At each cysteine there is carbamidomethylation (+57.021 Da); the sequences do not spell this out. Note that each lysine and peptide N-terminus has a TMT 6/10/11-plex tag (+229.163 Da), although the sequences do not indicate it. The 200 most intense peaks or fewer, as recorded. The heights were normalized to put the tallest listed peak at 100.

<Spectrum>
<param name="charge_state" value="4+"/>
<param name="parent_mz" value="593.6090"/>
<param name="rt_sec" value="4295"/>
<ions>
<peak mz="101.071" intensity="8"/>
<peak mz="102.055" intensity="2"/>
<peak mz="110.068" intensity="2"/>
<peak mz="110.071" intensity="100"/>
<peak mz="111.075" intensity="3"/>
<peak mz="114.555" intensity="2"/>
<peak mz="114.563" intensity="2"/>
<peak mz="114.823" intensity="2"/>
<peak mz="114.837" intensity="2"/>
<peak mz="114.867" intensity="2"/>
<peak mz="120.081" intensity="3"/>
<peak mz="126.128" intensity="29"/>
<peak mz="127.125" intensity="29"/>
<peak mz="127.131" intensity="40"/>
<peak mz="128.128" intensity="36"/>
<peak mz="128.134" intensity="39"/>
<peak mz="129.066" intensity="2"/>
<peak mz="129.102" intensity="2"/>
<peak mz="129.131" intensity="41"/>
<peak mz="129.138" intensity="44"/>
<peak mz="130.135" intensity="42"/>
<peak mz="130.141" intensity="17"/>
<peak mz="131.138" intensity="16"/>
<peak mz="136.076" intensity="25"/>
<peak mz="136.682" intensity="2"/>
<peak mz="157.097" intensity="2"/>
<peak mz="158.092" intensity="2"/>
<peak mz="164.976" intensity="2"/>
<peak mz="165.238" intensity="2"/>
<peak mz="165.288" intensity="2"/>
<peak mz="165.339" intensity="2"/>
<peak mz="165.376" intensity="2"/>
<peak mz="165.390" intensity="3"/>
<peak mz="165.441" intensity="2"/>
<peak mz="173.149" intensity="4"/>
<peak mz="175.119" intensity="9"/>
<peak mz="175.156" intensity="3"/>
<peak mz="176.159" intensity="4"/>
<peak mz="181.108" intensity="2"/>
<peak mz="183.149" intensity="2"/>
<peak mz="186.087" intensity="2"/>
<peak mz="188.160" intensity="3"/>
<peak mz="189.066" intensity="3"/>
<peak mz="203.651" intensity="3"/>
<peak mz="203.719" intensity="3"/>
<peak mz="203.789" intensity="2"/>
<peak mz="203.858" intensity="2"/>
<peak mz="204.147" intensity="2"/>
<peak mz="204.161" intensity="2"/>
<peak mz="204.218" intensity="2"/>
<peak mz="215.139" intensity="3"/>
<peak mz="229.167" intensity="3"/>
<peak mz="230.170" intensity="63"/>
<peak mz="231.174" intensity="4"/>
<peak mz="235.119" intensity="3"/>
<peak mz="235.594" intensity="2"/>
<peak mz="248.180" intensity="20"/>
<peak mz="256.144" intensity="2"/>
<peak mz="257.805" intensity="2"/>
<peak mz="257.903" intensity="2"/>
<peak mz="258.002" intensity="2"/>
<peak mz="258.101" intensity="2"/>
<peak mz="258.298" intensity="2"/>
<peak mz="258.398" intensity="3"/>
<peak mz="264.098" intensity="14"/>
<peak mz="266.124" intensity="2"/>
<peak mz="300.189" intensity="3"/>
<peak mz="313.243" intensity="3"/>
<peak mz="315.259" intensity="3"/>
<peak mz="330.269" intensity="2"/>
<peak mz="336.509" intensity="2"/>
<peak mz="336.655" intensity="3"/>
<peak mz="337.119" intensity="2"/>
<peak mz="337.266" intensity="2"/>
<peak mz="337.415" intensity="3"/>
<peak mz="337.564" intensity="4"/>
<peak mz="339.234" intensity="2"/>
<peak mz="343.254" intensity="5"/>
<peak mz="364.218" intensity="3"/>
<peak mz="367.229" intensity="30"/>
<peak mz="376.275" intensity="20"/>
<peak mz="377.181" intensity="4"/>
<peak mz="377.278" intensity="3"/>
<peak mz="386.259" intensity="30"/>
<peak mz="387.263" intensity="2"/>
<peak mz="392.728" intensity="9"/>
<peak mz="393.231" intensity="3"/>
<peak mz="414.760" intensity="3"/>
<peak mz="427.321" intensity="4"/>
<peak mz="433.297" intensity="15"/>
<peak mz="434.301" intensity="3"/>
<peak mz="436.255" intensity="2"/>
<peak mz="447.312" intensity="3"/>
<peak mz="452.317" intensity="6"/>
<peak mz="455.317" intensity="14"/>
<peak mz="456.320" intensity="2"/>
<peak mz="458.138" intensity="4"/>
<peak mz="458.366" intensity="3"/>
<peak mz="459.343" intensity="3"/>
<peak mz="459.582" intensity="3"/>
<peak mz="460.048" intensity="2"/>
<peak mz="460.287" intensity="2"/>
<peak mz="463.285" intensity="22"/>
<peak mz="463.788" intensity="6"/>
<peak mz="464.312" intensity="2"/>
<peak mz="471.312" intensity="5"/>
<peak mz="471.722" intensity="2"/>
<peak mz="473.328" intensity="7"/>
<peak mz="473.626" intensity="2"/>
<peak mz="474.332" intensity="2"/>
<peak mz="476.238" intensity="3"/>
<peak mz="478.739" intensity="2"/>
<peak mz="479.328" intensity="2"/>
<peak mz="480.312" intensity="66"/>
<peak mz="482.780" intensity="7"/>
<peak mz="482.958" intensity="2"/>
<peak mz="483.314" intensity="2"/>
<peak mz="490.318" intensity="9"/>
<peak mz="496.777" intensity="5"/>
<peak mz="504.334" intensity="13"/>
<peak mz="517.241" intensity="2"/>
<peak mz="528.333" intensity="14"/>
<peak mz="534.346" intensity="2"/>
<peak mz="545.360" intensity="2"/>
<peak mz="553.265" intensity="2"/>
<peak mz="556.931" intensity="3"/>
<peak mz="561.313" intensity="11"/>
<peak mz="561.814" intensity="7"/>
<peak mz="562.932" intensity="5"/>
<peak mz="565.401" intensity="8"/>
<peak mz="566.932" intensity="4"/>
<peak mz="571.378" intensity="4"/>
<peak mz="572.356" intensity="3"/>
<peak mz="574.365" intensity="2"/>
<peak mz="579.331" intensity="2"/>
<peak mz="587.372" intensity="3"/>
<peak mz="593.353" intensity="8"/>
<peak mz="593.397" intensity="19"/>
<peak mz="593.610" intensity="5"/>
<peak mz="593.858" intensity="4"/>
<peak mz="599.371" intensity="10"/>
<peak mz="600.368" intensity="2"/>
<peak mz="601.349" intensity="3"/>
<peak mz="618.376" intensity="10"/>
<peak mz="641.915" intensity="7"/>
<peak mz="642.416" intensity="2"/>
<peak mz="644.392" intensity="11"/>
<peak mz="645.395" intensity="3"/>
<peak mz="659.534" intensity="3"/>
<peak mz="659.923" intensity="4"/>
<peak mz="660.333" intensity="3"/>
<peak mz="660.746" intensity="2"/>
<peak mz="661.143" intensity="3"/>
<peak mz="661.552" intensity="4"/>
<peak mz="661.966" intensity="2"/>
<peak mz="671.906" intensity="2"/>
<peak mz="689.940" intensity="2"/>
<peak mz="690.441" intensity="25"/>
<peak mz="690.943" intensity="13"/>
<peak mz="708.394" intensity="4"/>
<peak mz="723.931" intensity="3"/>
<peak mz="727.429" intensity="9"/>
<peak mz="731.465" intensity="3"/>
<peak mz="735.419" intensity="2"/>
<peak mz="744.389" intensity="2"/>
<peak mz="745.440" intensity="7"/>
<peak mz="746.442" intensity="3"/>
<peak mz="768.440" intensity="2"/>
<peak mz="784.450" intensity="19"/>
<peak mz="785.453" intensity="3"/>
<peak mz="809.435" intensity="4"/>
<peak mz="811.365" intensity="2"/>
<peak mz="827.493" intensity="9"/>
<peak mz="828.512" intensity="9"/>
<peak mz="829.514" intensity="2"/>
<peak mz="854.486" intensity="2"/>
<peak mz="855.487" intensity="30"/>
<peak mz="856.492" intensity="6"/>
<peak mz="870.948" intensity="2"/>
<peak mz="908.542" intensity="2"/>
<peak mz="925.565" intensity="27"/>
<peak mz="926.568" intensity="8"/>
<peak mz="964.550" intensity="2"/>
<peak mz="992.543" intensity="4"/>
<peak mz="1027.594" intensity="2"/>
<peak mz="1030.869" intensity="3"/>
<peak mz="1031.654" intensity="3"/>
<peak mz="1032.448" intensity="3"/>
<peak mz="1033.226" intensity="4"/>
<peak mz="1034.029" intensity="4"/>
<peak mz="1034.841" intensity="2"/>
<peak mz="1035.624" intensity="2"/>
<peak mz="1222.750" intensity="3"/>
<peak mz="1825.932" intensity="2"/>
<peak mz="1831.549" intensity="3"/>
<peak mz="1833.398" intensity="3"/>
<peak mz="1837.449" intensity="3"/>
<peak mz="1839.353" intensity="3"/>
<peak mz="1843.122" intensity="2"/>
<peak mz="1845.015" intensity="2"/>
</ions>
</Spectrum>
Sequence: LQGAQGAHPKPPLQNK (prob. 99%)
From protein: Cingulin-like protein 1 (Cgnl1, Q6AW69)
Protein's organism: Mus musculus
Observed mass: 2370.407 Da
Fragment annotation: 376.275 is y1 +K, 490.318 is y2 +N, 618.376 is y3 +Q, 731.465 is y4 +L, 828.512 is y5 +P, 414.760 is y5++, 925.565 is y6 +P, 463.285 is y6++, 641.915 is y7++ +K, 690.441 is y8++ +P, 343.254 is b1 +L, 471.312 is b2 +Q, 528.333 is b3 +G, 599.371 is b4 +A, 727.429 is b5 +Q, 784.450 is b6 +G, 855.487 is b7 +A, 992.543 is b8 +H, 496.777 is b8++, 723.931 is b10++ +PK, 482.958 is b10+++, 600.368 is y3-H2O, 601.349 is y3-NH3, 908.542 is y6-NH3, 315.259 is a1, 571.378 is a4, 827.493 is a7, 964.550 is a8, 593.610 is precursor++++, 266.124 is int. GAH, 436.255 is int. PPLQ, 101.071 is Q immonium, 110.071 is H immonium, 230.170 is intact tag, 126.128 is reporter, 127.125 is reporter, 127.131 is reporter, 128.128 is reporter, 128.134 is reporter, 129.131 is reporter, 129.138 is reporter, 130.135 is reporter, 130.141 is reporter, 131.138 is reporter, 111.075 is H immonium 13C, 231.174 is intact tag 13C, 377.278 is y1 13C, 463.788 is y6++ 13C, 593.858 is precursor++++ 13C, 642.416 is y7++ 13C, 690.943 is y8++ 13C, 785.453 is b6 13C, 829.514 is y5 13C, 856.492 is b7 13C, 926.568 is y6 13C

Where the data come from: The origin of the sample is Mus musculus. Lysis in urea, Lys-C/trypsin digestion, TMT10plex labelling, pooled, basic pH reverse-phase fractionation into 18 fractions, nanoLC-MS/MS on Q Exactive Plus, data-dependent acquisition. The sample: material: primary lung fibroblasts; tmt channels: control, hypoosmotic, hyperosmotic, low temperature, high temperature (duplicates) mixed in one run. Proteolysis: trypsin. Ions fragmented via HCD.